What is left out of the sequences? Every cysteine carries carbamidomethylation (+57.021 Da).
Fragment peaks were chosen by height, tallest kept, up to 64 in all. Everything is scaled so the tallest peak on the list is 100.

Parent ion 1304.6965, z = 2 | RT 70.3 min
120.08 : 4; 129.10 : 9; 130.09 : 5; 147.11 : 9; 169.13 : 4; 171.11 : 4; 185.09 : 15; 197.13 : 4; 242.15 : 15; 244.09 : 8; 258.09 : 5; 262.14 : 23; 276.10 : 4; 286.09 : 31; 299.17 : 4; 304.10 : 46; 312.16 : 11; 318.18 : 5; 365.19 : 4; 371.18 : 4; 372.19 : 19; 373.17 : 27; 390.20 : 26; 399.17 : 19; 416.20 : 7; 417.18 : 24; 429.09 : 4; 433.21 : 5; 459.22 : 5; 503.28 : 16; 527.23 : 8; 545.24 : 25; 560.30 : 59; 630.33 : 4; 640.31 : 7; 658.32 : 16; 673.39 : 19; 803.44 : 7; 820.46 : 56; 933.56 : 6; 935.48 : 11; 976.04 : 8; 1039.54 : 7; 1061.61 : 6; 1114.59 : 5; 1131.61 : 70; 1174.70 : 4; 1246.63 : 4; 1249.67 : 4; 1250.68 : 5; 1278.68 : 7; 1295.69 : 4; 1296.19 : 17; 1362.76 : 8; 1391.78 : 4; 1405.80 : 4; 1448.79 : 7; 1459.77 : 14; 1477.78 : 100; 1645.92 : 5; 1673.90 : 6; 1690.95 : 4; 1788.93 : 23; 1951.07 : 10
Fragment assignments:
147.11,y1
262.14,y2
390.20,y3
503.28,y4
560.30,y5
673.39,y6
820.46,y7
935.48,y8
1131.61,y10
1246.63,y11
1951.07,y18
976.04,y18++
304.10,b2
417.18,b3
545.24,b4
658.32,b5
1039.54,b9
1249.67,b11
1362.76,b12
1477.78,b13
1673.90,b15
1788.93,b16
129.10,y1-H2O
130.09,y1-NH3
372.19,y3-H2O
373.17,y3-NH3
1114.59,y10-NH3
286.09,b2-H2O
399.17,b3-H2O
527.23,b4-H2O
640.31,b5-H2O
1459.77,b13-H2O
276.10,a2
630.33,a5
1645.92,a15
1295.69,prec-H2O++
1296.19,prec-NH3++
169.13,internal PV-CO
171.11,internal LG
197.13,internal PV
242.15,internal IQ
244.09,internal QD
299.17,internal GLQ
312.16,internal DPV
318.18,internal FLG
433.21,internal DFLG
459.22,internal PVDF
120.08,imm(F)
1250.68,b11 isotope
Possible sequences:
1) [+43.0058]-EMIQLPGARPILDPVDFLGLQDK (high)
Chemical formula: C117H190N30O35S
Calculated mass: 2607.3731 Da
Precursor mass error: +2.1 ppm
Cleavages seen: 16 of 22
Protein: NADPH:adrenodoxin oxidoreductase, mitochondrial (FDXR, P22570)
Protein positions: 243-265

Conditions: The sample was obtained from Homo sapiens. Conditions of this sample: clinical group: histologically normal; time: fetal; material: testis; extract: SDS-PAGE gel protein fractionation; method: gel fractionation, LTQ Orbitrap Velos; fraction: 12. Cleavage enzyme: trypsin. The fragmentation method was HCD.